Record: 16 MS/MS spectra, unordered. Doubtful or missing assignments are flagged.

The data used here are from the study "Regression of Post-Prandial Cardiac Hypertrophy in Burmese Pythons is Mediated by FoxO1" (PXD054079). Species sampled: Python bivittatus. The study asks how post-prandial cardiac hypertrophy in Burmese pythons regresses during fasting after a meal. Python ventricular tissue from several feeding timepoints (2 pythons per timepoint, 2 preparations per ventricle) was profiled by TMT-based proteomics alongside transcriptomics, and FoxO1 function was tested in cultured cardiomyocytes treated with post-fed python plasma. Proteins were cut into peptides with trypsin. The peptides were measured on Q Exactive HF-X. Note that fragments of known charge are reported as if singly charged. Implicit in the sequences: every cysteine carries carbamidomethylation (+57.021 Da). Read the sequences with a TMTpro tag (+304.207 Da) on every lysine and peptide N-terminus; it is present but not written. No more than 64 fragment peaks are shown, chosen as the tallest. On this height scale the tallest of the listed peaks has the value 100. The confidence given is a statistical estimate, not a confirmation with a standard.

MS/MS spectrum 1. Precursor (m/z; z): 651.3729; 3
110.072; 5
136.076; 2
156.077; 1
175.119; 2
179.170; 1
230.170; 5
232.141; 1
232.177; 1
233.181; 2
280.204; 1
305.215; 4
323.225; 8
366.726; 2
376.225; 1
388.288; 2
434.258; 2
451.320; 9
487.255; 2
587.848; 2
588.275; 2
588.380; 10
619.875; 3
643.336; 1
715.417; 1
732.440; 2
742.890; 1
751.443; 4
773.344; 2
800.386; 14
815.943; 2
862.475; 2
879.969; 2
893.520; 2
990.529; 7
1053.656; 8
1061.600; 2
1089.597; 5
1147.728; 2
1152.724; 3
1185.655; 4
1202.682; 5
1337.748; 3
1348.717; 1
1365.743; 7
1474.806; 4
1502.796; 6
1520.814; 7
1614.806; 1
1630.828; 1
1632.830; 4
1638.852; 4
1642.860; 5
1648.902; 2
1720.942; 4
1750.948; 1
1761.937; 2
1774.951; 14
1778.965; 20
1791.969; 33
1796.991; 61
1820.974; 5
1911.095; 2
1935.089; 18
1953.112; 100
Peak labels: no ion series assigned
Leading candidate: no reliable match
Observed mass: 1951.097 Da

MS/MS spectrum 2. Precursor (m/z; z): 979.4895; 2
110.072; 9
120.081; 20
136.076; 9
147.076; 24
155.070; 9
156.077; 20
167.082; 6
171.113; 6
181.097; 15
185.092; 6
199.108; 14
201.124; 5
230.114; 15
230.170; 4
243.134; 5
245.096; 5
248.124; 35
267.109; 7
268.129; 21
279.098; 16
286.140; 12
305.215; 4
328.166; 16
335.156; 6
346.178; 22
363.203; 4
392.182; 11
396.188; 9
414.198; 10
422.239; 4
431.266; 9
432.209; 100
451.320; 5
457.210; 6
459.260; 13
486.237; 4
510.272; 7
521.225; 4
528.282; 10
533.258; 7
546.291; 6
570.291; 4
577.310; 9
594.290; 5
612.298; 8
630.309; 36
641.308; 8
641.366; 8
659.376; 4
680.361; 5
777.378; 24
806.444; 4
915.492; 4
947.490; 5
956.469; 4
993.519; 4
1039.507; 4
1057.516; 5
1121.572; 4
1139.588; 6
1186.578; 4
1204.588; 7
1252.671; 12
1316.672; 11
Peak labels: no ion series assigned
Leading candidate: no confident match
Observed mass: 1956.964 Da

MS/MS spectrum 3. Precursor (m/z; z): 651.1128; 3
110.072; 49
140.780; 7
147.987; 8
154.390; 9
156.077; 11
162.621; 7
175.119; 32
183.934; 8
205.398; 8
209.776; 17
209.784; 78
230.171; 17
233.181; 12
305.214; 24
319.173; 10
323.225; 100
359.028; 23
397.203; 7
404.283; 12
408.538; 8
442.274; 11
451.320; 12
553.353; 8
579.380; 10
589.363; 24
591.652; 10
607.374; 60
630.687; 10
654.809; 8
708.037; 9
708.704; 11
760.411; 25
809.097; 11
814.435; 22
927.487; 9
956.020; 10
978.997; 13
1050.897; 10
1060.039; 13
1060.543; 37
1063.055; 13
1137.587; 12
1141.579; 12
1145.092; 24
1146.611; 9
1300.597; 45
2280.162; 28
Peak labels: no ion series assigned
Leading candidate: no peptide assigned
Observed mass: 1950.317 Da

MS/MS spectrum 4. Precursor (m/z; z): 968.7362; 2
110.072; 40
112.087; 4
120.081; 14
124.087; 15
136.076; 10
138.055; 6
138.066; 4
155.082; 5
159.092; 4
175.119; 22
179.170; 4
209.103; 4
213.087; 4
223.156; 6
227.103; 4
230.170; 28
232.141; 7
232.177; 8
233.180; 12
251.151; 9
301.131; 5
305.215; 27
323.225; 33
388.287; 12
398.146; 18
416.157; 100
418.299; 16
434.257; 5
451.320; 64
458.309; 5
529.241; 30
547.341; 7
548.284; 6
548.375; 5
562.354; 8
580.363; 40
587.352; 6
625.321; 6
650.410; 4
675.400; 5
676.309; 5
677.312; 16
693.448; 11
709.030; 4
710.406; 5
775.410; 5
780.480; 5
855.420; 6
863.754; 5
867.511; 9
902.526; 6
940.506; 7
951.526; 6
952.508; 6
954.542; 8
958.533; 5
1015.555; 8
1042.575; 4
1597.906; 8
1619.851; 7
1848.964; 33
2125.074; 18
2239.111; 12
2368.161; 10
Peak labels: no ion series assigned
Leading candidate: no peptide assigned
Observed mass: 1935.458 Da

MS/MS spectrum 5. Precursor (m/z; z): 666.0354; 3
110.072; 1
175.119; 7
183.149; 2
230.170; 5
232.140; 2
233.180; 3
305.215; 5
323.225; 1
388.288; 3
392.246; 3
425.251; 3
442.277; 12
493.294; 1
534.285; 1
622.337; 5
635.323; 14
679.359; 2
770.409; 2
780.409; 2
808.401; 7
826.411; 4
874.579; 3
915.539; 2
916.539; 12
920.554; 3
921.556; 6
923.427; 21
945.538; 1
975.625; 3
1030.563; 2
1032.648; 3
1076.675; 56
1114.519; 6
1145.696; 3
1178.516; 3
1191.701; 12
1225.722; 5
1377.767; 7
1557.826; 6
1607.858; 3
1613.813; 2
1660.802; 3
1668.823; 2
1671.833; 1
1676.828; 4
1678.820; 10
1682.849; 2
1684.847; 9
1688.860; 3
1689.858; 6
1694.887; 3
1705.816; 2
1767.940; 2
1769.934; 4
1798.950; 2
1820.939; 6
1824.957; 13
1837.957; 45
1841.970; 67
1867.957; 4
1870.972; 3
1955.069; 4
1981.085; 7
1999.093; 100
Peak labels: no ion series assigned
Leading candidate: none found
Observed mass: 1995.084 Da

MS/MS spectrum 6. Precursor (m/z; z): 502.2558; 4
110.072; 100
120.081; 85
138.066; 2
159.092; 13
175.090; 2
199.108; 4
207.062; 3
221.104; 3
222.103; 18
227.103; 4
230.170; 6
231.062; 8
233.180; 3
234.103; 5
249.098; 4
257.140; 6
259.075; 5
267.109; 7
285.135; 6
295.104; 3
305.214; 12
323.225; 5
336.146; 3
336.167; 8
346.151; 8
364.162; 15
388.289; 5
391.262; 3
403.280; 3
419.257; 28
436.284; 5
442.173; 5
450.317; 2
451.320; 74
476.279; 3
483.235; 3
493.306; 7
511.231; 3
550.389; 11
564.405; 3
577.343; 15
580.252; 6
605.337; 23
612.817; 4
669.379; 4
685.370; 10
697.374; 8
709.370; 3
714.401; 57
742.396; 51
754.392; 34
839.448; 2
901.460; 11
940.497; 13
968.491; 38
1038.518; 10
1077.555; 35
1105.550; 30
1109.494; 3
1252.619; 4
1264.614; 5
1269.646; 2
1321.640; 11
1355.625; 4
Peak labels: no ion series assigned
Leading candidate: no reliable match
Observed mass: 2004.994 Da

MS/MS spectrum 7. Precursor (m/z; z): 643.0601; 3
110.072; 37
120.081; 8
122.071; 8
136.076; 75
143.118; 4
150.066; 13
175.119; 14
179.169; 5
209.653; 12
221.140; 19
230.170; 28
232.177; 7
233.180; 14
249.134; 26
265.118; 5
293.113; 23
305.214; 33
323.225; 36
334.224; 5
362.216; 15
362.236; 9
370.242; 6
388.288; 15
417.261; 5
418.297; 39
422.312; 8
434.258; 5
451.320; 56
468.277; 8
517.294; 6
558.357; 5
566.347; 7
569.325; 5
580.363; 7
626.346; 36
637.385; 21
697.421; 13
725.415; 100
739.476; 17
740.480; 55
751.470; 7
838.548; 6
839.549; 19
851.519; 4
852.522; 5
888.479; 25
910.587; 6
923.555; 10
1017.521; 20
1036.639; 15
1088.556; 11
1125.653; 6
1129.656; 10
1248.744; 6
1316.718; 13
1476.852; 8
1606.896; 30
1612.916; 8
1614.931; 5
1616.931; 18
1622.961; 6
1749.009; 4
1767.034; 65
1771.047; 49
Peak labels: 305.214: intact tag, 362.236: b(1), 451.320: y(1), 558.357: b(3), 566.347: y(2), 637.385: precursor-NH3+++, 1248.744: b(6), 1476.852: b(8)
Leading candidate: GPVKEELDK 60%
Observed mass: 1926.158 Da

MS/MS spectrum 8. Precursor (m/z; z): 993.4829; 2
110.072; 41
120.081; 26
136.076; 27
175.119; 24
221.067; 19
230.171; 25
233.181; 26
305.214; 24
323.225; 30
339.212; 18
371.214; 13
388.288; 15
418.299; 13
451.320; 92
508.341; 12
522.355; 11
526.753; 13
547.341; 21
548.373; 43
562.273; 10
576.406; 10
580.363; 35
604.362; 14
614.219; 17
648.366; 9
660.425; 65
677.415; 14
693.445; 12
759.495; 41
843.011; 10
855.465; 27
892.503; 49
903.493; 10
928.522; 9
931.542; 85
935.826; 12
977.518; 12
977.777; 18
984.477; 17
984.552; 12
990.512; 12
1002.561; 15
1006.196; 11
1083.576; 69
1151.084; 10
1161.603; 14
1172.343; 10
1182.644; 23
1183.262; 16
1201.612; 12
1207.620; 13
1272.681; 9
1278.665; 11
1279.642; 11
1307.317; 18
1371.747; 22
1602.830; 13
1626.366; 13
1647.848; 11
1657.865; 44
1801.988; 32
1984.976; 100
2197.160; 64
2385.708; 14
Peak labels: no ion series assigned
Leading candidate: no reliable match
Observed mass: 1984.951 Da

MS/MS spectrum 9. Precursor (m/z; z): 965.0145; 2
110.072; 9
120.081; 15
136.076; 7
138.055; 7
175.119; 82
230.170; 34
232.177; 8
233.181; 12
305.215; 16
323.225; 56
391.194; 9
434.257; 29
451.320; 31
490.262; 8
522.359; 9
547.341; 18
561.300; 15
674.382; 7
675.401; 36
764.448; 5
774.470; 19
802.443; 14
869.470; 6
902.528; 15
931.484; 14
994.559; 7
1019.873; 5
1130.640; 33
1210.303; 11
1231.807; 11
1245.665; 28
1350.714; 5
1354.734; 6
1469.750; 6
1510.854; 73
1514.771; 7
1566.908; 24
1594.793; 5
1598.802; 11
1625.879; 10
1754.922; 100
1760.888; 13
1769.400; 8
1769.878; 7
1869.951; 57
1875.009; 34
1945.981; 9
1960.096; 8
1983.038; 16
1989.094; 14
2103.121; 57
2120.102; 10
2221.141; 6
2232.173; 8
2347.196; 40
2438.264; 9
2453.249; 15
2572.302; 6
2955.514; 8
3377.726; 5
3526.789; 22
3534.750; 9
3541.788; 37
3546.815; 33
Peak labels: no ion series assigned
Leading candidate: no peptide assigned
Observed mass: 1928.014 Da

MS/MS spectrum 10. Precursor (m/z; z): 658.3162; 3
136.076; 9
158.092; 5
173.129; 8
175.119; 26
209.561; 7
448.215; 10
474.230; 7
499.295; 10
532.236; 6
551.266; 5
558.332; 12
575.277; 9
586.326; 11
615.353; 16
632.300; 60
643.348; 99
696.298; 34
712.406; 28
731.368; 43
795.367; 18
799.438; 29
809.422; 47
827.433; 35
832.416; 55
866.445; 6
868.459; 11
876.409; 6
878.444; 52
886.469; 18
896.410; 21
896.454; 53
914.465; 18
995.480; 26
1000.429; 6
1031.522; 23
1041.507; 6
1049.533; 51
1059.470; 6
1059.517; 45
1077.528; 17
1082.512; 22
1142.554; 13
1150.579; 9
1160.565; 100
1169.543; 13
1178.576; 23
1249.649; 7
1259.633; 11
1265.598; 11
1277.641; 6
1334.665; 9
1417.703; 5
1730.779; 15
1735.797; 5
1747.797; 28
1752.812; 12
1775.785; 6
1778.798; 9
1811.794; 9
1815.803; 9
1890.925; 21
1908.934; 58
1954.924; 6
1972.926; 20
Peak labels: no ion series assigned
Leading candidate: unknown
Observed mass: 1971.927 Da

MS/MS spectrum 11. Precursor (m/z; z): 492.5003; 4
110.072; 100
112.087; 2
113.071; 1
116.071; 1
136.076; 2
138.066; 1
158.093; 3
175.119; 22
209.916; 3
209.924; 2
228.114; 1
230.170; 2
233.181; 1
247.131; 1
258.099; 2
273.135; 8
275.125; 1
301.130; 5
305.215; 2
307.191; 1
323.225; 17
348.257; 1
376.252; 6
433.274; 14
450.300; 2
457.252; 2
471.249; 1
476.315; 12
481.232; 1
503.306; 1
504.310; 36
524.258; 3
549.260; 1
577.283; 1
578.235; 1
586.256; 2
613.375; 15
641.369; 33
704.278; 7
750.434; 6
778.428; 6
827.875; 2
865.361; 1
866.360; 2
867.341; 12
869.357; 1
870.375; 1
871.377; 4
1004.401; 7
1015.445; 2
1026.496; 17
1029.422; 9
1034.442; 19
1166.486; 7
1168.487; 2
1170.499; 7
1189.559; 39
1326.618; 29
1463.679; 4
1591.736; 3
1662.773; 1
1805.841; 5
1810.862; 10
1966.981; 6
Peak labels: no ion series assigned
Leading candidate: none found
Observed mass: 1965.972 Da

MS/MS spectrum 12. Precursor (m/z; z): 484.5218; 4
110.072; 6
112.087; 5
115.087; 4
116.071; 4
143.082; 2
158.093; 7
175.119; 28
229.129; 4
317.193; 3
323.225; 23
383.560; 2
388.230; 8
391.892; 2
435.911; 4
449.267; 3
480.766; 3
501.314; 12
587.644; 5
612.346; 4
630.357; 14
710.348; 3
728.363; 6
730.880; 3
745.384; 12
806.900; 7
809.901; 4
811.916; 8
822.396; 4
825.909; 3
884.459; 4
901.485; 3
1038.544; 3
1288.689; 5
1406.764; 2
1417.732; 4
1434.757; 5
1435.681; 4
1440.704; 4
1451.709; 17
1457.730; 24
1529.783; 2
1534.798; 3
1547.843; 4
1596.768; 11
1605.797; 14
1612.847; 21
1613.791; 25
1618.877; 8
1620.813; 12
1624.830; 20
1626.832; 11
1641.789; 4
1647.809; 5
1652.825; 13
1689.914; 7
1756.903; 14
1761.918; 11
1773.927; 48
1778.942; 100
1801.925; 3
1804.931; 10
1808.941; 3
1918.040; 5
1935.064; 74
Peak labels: no ion series assigned
Leading candidate: no reliable match
Observed mass: 1934.058 Da

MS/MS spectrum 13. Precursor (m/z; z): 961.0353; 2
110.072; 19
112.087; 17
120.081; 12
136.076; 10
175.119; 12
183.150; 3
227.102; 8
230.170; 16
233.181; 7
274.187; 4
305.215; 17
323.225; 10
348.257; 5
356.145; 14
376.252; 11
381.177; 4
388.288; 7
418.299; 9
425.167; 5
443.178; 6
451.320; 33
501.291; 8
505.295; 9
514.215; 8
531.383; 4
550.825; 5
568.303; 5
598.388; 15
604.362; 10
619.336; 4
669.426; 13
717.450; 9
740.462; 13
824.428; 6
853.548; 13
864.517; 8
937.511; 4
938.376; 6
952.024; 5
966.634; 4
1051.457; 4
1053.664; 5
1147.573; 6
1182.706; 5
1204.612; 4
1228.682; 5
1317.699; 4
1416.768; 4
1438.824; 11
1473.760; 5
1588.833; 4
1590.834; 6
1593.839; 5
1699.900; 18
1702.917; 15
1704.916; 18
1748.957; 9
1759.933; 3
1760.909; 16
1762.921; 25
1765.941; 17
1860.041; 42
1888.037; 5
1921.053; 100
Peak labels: 112.087: Imm-R-NH3, 120.081: Imm-F, 175.119: y(1), 274.187: y(2), 305.215: intact tag, 348.257: a(1), 376.252: b(1), 604.362: b(3), 717.450: b(4)
Leading candidate: AVEILLGNSDFSPVR 35%
Observed mass: 1920.056 Da

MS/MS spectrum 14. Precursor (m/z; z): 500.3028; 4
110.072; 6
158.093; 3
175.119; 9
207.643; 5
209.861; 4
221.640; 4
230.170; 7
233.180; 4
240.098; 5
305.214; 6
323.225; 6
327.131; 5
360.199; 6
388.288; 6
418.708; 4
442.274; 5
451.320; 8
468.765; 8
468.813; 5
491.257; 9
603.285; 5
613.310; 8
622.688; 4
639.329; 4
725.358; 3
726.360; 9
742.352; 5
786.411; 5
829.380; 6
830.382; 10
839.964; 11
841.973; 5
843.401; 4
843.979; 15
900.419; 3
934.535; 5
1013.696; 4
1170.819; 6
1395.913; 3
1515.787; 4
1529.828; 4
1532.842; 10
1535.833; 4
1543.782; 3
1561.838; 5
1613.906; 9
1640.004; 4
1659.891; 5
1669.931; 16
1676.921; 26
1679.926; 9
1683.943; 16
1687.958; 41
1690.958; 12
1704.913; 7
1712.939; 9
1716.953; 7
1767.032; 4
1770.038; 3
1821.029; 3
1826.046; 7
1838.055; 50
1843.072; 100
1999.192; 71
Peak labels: 158.093: y(1)-NH3, 175.119: y(1), 305.214: intact tag, 360.199: y(3), 603.285: y(5), 829.380: y(7), 1395.913: b(4)
Leading candidate: KKPENEQGR 80%
Observed mass: 1997.182 Da

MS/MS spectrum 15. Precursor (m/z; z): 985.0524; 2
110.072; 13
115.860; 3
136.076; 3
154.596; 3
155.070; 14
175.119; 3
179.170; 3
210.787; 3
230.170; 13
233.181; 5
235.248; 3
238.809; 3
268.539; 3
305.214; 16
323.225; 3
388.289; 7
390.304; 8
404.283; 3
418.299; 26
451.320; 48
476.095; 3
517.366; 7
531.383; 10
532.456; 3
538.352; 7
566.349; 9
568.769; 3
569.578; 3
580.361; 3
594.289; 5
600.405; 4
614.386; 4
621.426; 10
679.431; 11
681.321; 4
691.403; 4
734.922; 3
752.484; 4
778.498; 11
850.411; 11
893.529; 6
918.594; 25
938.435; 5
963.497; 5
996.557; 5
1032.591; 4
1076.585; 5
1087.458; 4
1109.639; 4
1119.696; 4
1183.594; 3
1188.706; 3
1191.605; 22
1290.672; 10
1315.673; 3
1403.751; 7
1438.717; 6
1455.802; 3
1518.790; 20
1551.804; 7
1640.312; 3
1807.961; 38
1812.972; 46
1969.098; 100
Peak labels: no ion series assigned
Leading candidate: unassigned
Observed mass: 1968.090 Da

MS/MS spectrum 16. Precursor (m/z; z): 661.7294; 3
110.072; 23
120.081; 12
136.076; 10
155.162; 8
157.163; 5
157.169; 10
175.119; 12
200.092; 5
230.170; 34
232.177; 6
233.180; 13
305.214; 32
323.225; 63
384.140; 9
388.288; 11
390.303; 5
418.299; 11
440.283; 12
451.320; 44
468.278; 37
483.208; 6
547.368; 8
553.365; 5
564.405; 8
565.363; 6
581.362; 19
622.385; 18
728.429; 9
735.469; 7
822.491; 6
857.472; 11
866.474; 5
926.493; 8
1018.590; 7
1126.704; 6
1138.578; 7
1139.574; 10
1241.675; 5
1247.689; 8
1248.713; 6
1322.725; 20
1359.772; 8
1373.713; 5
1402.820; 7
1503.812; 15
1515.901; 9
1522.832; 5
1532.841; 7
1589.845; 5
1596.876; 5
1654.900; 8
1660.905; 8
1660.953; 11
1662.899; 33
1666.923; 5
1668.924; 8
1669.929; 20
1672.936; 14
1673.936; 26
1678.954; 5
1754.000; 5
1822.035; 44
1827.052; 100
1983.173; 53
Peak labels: no ion series assigned
Leading candidate: no confident match
Observed mass: 1982.166 Da